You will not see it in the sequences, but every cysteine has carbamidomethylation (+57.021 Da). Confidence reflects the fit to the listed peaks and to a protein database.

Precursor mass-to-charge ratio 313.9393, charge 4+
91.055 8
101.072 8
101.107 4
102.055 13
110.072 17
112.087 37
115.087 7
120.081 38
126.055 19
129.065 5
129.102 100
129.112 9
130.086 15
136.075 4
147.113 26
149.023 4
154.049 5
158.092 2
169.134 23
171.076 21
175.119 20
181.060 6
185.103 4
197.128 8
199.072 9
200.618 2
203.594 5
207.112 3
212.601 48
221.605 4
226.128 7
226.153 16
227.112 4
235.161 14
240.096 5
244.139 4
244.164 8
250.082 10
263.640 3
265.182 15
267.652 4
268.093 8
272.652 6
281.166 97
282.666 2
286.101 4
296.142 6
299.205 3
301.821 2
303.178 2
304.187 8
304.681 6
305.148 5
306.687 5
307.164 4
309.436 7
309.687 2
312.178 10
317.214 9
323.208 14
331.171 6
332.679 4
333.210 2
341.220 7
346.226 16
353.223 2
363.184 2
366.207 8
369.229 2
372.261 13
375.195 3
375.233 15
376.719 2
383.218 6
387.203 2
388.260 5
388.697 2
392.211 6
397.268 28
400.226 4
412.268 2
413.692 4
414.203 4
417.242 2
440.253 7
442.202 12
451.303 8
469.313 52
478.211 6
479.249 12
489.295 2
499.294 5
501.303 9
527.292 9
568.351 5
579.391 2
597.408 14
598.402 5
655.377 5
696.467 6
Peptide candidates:
- ESSRPVKPPKK 0.99
Formula: C55H97N17O16; Precursor mass error: -1.5 ppm; Species: Homo sapiens; Neutral mass: 1251.728 Da; Order not fixed by the main ion series: P9-K10
Peak annotations: Imm-K (101.107) | a1 (102.055) | Imm-R-NH3 (112.087) | y1-H2O (129.102) | Imm-R (129.112) | y1-NH3 (130.086) | y1 (147.113) | b2-H2O (199.072) | b4-H2O++ (221.605) | y4++ (235.161) | y7+++ (265.182) | b3-H2O (286.101) | y5++ (299.205) | precursor-H2O++++ (309.436) | precursor-NH3++++ (309.687) | y8+++ (317.214) | int KPP (323.208) | int SSR (331.171) | y9+++ (346.226) | y3 (372.261) | y10+++ (375.233) | y7++ (397.268) | b4-H2O (442.202) | y4-H2O (451.303) | y4 (469.313) | y5 (597.408) | y6 (696.467)

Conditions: The sample derives from Homo sapiens. The study asks whether the DNA methyltransferase inhibitor decitabine (5-aza-2'-deoxycytidine) induces presentation of new HLA peptides, especially from cancer/testis antigens, in three human glioblastoma cell lines. HLA peptidomes of treated and untreated cells were analysed by LC-MS/MS alongside transcriptomes and proteomes. Conditions of this sample: material: glioblastoma cell line cells. The peptide ions were fragmented by HCD.